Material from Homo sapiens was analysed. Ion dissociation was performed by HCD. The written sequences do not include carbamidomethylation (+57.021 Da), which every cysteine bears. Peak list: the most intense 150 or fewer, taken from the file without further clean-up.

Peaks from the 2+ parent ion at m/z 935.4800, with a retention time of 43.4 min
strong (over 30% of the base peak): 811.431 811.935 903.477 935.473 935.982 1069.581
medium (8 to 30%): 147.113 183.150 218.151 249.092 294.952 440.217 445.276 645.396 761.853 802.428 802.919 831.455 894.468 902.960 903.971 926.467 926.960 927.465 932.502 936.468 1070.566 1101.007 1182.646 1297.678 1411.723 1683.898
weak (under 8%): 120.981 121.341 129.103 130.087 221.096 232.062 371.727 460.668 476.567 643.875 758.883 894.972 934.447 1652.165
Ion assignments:
y(1)-H2O	129.103
y(1)-NH3	130.087
y(1)	147.113
y(2)	218.151
a(2)	221.096
b(2)	249.092
int PIND	440.217
y(4)	445.276
y(6)	645.396
b(14)-NH3++	761.853
y(15)-H2O++	802.428
y(15)-NH3++	802.919
y(15)++	811.431
y(15)++ isotope	811.935
y(8)	831.455
p-CH4SO++	903.477
p-CH4SO++ isotope	903.971
p-H2O++	926.467
y(9)	932.502
p++	935.473
p++ isotope	935.982
y(10)	1069.581
y(11)	1182.646
y(12)	1297.678
y(13)	1411.723
Top hit: M[Oxidation]TPINDLHTADSLNLAK (prob. 0.99)
Modified residues: oxidation on M1 | Calculated mass: 1868.9302 Da | Mass error: +8.1 ppm | Matched intensity: 76% | Protein match: Beta-adducin (ADD2, P35612) | Location: 112-128 | Organism: Homo sapiens | Stretches of unproven order: M1-T2, P3-I4, A10-D11, S12-L13, N14-L15